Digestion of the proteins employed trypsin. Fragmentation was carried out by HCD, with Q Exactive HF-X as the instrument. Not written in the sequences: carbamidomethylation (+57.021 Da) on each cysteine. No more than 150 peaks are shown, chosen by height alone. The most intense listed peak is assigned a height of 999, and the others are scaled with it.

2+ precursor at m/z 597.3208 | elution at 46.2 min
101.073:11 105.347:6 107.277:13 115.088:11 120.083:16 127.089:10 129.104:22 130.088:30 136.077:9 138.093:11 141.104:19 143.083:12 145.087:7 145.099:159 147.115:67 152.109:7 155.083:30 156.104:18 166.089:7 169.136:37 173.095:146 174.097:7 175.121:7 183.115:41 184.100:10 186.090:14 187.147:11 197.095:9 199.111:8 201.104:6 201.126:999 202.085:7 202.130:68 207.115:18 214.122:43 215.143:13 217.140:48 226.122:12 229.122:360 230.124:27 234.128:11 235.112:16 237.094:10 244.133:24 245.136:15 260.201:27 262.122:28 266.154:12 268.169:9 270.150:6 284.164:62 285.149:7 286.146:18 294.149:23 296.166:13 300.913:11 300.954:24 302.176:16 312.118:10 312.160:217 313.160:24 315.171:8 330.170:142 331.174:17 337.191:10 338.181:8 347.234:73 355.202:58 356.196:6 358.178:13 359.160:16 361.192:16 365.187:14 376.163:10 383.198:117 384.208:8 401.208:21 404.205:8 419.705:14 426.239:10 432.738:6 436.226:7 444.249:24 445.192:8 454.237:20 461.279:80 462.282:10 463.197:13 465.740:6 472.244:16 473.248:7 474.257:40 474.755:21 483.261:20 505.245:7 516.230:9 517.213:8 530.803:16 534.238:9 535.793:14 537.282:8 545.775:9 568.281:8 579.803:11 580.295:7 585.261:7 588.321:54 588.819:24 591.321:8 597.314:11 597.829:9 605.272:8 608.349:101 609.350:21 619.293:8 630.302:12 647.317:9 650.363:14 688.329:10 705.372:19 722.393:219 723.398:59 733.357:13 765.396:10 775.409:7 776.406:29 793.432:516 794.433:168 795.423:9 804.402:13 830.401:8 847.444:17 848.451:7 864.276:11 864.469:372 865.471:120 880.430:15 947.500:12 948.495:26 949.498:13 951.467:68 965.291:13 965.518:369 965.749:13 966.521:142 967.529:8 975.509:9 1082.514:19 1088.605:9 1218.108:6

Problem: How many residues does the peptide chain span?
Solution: The peptide is 11 residues long.

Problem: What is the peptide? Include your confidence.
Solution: DLTAANFNSLK
Match confidence: 99%

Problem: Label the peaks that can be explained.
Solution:
  115.088 int AA-CO
  120.083 imm. F
  129.104 y1-H2O
  130.088 y1-NH3
  143.083 int AA
  145.099 int TA-CO
  147.115 y1
  155.083 int TA-H2O
  173.095 int TA
  174.097 int TA isotope
  186.090 int AN
  187.147 int LT-CO
  201.126 a2
  202.085 int NS
  202.130 a2 isotope
  215.143 int LT
  226.122 int TAA-H2O
  229.122 b2
  230.124 b2 isotope
  234.128 int NF-CO
  244.133 int TAA
  260.201 y2
  262.122 int NF
  296.166 y5-NH3++
  302.176 a3
  312.160 b3-H2O
  313.160 b3-H2O isotope
  315.171 int NSL
  330.170 b3
  331.174 b3 isotope
  347.234 y3
  358.178 int TAAN
  383.198 b4-H2O
  401.208 b4
  432.738 y8++
  444.249 y4-NH3
  454.237 b5-H2O
  461.279 y4
  462.282 y4 isotope
  463.197 int NFNS
  472.244 b5
  473.248 b5 isotope
  474.257 y9-H2O++
  474.755 y9-H2O++ isotope
  483.261 y9++
  530.803 y10-H2O++
  568.281 b6-H2O
  591.321 y5-NH3
  608.349 y5
  609.350 y5 isotope
  705.372 y6-NH3
  722.393 y6
  723.398 y6 isotope
  733.357 b7
  776.406 y7-NH3
  793.432 y7
  794.433 y7 isotope
  847.444 y8-NH3
  848.451 y8-NH3 isotope
  864.469 y8
  865.471 y8 isotope
  947.500 y9-H2O
  948.495 y9-NH3
  949.498 y9-NH3 isotope
  965.518 y9
  966.521 y9 isotope
  967.529 y9 2nd isotope

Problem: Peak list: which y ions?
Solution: y1, y2, y3, y4, y5, y6, y7, y8 and y9.